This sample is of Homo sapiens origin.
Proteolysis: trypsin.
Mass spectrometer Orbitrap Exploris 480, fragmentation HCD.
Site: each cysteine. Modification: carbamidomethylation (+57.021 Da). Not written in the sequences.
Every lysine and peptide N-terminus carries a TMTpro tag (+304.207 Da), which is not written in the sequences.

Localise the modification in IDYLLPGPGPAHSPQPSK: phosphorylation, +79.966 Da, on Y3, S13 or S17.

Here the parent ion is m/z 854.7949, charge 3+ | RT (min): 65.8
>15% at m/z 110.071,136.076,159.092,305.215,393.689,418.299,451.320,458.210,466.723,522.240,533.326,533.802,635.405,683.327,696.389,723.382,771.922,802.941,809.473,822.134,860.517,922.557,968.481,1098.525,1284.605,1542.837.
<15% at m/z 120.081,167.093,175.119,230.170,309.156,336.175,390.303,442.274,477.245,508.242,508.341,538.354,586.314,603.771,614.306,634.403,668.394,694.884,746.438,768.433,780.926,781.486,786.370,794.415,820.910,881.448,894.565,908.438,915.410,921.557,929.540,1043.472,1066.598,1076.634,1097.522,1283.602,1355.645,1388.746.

S13 fits y2 at 538.354, y3 at 635.405 and y5 at 860.517; the alternative, S17, fails to. The observation of b3 at 696.389, b4 at 809.473 and b5 at 922.557 is consistent with S13 and inconsistent with Y3. The modified residue is S13: IDYLLPGPGPAHS(ph)PQPSK.

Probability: 0.99
Marked peaks:
* 922.557 = b5
* 809.473 = b4
* 635.405 = y3
* 696.389 = b3
* 860.517 = y5
* 110.071 = H immonium
* 533.326 = b2
* 771.922 = y13-H3PO4²⁺
* 451.320 = y1
* 136.076 = Y immonium
* 822.134 = parent-H3PO4³⁺
* 533.802 = y7-H3PO4²⁺
* 802.941 = b13-H3PO4²⁺
* 418.299 = b1
* 1542.837 = y13-H3PO4
* 305.215 = whole tag
* 694.884 = y11-H3PO4²⁺
* 929.540 = y6-H3PO4
* 1076.634 = b7
* 309.156 = int(PGPG)
* 894.565 = a5
* 477.245 = int(PGPGPA)
* 1066.598 = y7-H3PO4
* 746.438 = y4-NH3
* 390.303 = a1
* 820.910 = y13²⁺
* 538.354 = y2
* 668.394 = a3
* 768.433 = b12²⁺